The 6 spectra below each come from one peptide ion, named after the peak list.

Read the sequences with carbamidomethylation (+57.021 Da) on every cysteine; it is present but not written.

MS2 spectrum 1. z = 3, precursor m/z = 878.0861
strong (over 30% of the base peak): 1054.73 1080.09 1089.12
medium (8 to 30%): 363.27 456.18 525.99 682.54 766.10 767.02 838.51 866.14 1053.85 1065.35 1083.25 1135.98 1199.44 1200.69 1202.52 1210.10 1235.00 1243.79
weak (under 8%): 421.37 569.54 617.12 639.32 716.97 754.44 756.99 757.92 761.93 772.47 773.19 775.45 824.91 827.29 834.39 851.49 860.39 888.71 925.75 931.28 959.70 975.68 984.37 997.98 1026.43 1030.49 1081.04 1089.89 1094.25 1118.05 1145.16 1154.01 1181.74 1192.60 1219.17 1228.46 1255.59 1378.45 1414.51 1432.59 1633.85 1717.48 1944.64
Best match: VNLEPEGVFSFSATAGTDGNLYESK
P(correct): 0.99
Mods: none | Mass error: +0.9 ppm | Intensity explained: 55% | Measured neutral mass: 2631.236 Da
Peak labels:
363.27: y3
525.99: y4
639.32: y5
1026.43: y9
1083.25: y10
1255.59: y12
1089.12: y21++
1210.10: y23++
456.18: b4
682.54: b6
838.51: b8
775.45: b15++
1053.85: b21++
1135.98: b22++
1243.79: b24++
1065.35: y10-H2O
1080.09: y21-H2O++
1202.52: b11-NH3
1235.00: b24-H2O++ or b24-NH3++

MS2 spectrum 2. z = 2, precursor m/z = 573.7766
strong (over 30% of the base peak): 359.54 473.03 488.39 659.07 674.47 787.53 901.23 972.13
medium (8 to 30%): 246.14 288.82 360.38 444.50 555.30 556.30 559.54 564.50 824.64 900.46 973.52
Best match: (+42.01)-MDAIDAELAR
P(correct): 0.99
Mods: acetylation on the N-terminus | Mass error: -0.0 ppm | Intensity explained: 79% | Measured neutral mass: 1145.539 Da
Peak labels:
246.14: y2
359.54: y3
488.39: y4
559.54: y5
674.47: y6
787.53: y7
973.52: y9
288.82: b2
473.03: b4
659.07: b6
901.23: b8
564.50: precursor-H2O++
360.38: y3 M+1

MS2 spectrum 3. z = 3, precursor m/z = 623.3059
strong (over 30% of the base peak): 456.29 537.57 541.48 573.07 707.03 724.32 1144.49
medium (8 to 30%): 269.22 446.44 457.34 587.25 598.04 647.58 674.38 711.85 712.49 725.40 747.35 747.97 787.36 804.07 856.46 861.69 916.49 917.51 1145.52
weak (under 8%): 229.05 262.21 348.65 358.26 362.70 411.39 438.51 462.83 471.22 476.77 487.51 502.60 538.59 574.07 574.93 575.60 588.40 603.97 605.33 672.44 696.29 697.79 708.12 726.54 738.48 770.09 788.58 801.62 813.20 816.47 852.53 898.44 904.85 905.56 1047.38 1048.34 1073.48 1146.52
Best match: RPSDMHPMEIVEAIDK
P(correct): 0.99
Mods: none | Mass error: -0.5 ppm | Intensity explained: 75% | Measured neutral mass: 1866.896 Da
Peak labels:
262.21: y2
446.44: y4
674.38: y6
787.36: y7
916.49: y8
1144.49: y10
573.07: y10++
707.03: y12++
856.46: y15++
456.29: b4
587.25: b5
724.32: b6
362.70: b6++
411.39: b7++
476.77: b8++
541.48: b9++
598.04: b10++
647.58: b11++
711.85: b12++
747.35: b13++
804.07: b14++
861.69: b15++
358.26: y3-NH3
898.44: y8-H2O
696.29: a6
457.34: b4 M+1
588.40: b5 M+1
725.40: b6 M+1
917.51: y8 M+1
1145.52: y10 M+1

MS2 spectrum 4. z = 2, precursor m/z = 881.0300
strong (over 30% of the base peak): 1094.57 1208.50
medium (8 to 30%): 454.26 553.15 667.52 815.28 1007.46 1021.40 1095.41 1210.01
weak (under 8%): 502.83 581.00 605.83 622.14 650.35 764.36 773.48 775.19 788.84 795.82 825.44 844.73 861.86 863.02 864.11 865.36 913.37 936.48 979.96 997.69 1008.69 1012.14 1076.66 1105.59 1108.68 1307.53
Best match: LVQIVNPPIEVADLIK
P(correct): 0.90
Mods: none | Mass error: +0.4 ppm | Intensity explained: 59% | Measured neutral mass: 1760.045 Da
Peak labels:
997.69: y9
1094.57: y10
1208.50: y11
454.26: b4
553.15: b5
667.52: b6
764.36: b7
1076.66: y10-H2O
815.28: y15-H2O++
650.35: b6-NH3
1095.41: y10 M+1

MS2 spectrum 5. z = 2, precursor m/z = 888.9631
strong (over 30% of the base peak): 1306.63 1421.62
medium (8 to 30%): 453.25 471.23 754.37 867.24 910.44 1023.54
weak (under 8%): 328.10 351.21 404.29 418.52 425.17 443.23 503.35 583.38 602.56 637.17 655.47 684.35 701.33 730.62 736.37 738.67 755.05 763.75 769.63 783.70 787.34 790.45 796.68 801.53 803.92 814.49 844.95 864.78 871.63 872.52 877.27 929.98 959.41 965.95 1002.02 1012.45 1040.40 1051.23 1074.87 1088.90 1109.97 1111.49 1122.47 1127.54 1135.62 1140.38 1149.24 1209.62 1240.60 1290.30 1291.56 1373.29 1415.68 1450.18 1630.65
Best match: GGAGLDPSVIFDMISVAK
P(correct): 0.99
Mods: none | Mass error: -0.6 ppm | Intensity explained: 57% | Measured neutral mass: 1775.912 Da
Peak labels:
404.29: y4
910.44: y8
1023.54: y9
1209.62: y11
1306.63: y12
1421.62: y13
471.23: b6
754.37: b9
867.24: b10
1630.65: b17
453.25: b6-H2O
637.17: b8-H2O
736.37: b9-H2O
1111.49: b12-H2O
328.10: a5
443.23: a6

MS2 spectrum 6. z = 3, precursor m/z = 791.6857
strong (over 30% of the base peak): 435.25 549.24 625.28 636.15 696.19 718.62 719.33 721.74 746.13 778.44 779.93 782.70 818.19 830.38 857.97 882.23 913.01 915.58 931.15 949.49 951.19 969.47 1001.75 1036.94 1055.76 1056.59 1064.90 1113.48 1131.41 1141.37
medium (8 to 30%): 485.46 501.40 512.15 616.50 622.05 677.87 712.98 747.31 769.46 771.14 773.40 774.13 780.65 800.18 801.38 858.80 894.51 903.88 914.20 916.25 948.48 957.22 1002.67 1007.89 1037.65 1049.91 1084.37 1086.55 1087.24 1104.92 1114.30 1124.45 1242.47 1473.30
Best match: MLNSDSAVIAETGDSWFNCQK
P(correct): 0.99
Mods: only the fixed ones | Mass error: -2.5 ppm | Intensity explained: 52% | Measured neutral mass: 2372.035 Da
Peak labels:
435.25: y3
549.24: y4
696.19: y5
882.23: y6
969.47: y7
1084.37: y8
1141.37: y9
1242.47: y10
622.05: y10++
721.74: y12++
778.44: y13++
1007.89: y18++
1064.90: y19++
719.33: b7
818.19: b8
931.15: b9
1131.41: b11
616.50: b12++
746.13: b15++
913.01: b17++
1049.91: b19++
769.46: y13-H2O++
800.18: b8-H2O
636.15: b13-H2O++
830.38: b16-H2O++
903.88: b17-H2O++
1104.92: b20-H2O++

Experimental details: The sample originates from Oryza sativa. Digest: trypsin. Acquired on LTQ Orbitrap. Low-resolution MS/MS; allow 0.5 m/z on fragment masses.